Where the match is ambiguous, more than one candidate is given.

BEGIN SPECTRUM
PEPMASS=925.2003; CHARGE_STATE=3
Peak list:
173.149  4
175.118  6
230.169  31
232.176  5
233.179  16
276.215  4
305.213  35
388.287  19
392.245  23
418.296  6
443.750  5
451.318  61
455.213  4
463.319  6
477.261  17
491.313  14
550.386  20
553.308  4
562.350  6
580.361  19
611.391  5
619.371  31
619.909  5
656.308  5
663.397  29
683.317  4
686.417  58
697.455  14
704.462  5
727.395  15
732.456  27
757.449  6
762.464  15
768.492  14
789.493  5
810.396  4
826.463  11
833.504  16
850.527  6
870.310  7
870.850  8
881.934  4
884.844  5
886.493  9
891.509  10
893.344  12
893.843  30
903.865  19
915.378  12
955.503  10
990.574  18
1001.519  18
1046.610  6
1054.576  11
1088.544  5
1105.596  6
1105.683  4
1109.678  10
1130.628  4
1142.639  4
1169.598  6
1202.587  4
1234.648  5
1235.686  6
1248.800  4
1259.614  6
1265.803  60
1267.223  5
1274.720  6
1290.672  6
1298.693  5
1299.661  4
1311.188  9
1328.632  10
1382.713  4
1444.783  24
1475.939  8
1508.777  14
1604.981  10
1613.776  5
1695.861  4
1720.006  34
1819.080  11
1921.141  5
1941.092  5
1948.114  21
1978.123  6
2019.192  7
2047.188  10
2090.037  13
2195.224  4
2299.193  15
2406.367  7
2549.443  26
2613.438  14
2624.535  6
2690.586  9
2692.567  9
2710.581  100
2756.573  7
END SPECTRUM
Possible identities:
1. [+304.2071]-SVQITK[+304.2071]PLEDVEVM[+15.9949]EK[+304.2071] (confidence 99%)
Modified residues: a TMTpro tag on the N-terminus, a TMTpro tag on K6, oxidation on M14 and a TMTpro tag on K16; Formula: C104[13C]21H212N22[15N]6O38S; Calculated mass: 2772.5765 Da; Matched intensity: 47%; Bond coverage: 14 of 15; Protein match: non-specific serine/threonine protein kinase (Obscn, J9JIB2); Protein positions: 48-63; Species: Mus musculus
Annotation:
whole tag 305.213
b1 392.245
y1 451.318
internal PLED 455.213
a2 463.319
b2 491.313
y2-18 562.350
y2 580.361
b3 619.371
y3-64 663.397
a4 704.462
y3 727.395
b4 732.456
y4-64 762.464
y4 826.463
b5 833.504
y5-64 891.509
parent-64^3 903.865
y5 955.503
y6-64 990.574
y6 1054.576
y7-64 1105.596
y7 1169.598
y8-64 1234.648
b6 1265.803
y10-64 1444.783
b8 1475.939
y10 1508.777
b9 1604.981
b10 1720.006
b11 1819.080
y11 1941.092
b12 1948.114
y12-64 1978.123
a13 2019.192
b13 2047.188

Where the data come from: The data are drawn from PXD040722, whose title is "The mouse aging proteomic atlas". The sample under study is from Mus musculus. Proteomic atlas of aging across eight mouse tissues (aorta, brain, heart, kidney, liver, lung, gastrocnemius muscle, abdominal skin) from male mice aged 6, 15, 24 and 30 months, with 4 biological replicates per age. Whole-tissue lysates and, for five tissues, a low-soluble protein-enriched fraction were analysed with TMT16plex labelling, so each multiplexed run combines all ages. Sample details: strain: C57BL/6J; genotype: wild type; mixed in run: ages 6, 15, 24 and 30 months. Digest: trypsin. Acquisition was done on Orbitrap Fusion Lumos.